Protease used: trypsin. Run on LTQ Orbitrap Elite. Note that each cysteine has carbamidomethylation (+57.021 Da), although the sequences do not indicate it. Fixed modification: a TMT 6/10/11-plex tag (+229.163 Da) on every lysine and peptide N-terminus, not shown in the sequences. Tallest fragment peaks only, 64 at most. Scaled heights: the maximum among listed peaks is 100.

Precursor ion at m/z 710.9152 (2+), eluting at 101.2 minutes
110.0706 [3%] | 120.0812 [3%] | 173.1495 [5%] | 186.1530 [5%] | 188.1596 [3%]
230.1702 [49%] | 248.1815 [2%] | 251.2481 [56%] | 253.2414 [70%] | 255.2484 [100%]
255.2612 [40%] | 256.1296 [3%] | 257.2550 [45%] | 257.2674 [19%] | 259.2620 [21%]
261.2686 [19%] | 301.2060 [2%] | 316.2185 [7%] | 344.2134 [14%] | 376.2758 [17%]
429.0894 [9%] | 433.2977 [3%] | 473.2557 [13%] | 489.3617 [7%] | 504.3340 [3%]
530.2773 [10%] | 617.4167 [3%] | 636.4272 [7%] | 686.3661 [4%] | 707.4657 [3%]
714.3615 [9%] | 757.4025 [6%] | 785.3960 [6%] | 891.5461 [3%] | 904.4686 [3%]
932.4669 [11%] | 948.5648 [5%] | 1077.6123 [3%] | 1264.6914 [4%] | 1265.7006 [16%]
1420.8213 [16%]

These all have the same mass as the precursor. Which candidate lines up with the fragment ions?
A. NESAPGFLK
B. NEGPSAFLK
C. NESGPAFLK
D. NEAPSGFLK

B: NEGPSAFLK.

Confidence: near certain, 99%
Fragment ions: 376.2758 (y1 +K), 489.3617 (y2 +L), 636.4272 (y3 +F), 707.4657 (y4 +A), 891.5461 (y6 +PS), 948.5648 (y7 +G), 1077.6123 (y8 +E), 344.2134 (b1 +N), 473.2557 (b2 +E), 530.2773 (b3 +G), 714.3615 (b5 +PS), 785.3960 (b6 +A), 932.4669 (b7 +F), 316.2185 (a1), 686.3661 (a5), 757.4025 (a6), 904.4686 (a7), 1420.8213 (prec), 120.0812 (imm F), 230.1702 (cleaved tag)